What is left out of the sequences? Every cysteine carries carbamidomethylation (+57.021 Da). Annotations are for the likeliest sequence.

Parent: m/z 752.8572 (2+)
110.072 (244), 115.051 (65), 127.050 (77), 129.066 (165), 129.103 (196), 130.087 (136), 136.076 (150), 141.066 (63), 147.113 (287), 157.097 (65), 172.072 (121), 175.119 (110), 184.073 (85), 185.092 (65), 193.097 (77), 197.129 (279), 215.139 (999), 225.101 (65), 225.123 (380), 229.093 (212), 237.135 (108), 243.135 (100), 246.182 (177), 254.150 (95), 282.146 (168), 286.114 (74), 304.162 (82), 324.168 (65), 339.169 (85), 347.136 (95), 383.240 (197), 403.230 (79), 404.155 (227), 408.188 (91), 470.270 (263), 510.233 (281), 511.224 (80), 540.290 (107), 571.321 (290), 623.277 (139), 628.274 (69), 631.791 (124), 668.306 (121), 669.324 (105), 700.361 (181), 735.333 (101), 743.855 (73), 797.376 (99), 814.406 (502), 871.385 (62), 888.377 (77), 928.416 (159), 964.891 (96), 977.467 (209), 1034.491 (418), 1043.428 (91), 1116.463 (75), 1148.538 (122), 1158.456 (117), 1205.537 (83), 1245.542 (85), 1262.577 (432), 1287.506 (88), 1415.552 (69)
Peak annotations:
147.113: y1 +K
246.182: y2 +V
383.240: y3 +H
470.270: y4 +S
571.321: y5 +T
700.361: y6 +E
814.406: y7 +N
977.467: y8 +Y
1034.491: y9 +G
1148.538: y10 +N
1262.577: y12 +GG
631.791: y12^2+
243.135: b2 +EL
129.103: y1-H2O
130.087: y1-NH3
797.376: y7-NH3
1245.542: y12-NH3
623.277: y12-NH3^2+
225.123: b2-H2O
282.146: b3-H2O
339.169: b4-H2O
510.233: b6-H2O
215.139: a2
743.855: prec-H2O^2+
115.051: internal GG
172.072: internal GN
229.093: internal GGN
237.135: internal HV
286.114: internal GGNG
324.168: internal SHV
110.072: imm. H
136.076: imm. Y
Peptide: ELGGNGYNETSHVK
Match probability: 0.99
Modifications: none; Formula: C63H97N19O24; Theoretical neutral mass: 1503.6954 Da; Mass error: +3.0 ppm; Explained intensity: 68%; Bonds covered: 11 of 13; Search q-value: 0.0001; Measured neutral mass: 1503.700 Da

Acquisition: The digest was prepared with trypsin. Peptides were fragmented with HCD.